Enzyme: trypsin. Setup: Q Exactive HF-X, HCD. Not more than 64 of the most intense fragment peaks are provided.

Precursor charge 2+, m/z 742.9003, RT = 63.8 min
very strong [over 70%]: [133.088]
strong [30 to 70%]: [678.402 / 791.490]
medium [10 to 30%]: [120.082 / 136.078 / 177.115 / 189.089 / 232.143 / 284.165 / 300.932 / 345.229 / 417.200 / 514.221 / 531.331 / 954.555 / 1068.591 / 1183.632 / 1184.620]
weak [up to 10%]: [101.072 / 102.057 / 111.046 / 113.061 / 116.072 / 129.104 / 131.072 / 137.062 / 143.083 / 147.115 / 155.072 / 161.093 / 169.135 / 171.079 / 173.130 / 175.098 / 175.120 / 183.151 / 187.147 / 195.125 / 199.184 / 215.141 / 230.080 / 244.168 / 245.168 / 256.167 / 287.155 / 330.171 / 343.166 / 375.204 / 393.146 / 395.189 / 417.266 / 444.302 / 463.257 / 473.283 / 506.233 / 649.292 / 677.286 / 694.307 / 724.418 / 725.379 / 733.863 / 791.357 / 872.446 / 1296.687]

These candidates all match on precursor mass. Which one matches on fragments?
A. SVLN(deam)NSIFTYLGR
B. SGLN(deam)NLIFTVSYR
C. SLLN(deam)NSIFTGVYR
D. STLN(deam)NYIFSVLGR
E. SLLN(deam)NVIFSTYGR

Selected: D, STLN(deam)NYIFSVLGR. Series b and y, matched ions: 3 for A, 1 for B, 1 for C, 13 for D and 2 for E.

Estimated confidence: very high, 99%
Marked peaks:
120.082: Imm-F
136.078: Imm-Y
161.093: a2
171.079: b2-H2O
175.120: y1
187.147: TL-CO internal
189.089: b2
215.141: TL internal
230.080: N(deam)N internal
232.143: y2
284.165: b3-H2O
330.171: TLN(deam) internal
343.166: LN(deam)N internal
345.229: y3
393.146: N(deam)NY internal
417.200: b4
444.302: y4
506.233: LN(deam)NY internal
514.221: b5-NH3
531.331: y5
677.286: b6-NH3
678.402: y6
694.307: b6
791.490: y7
954.555: y8
1068.591: y9
1183.632: y10
1296.687: y11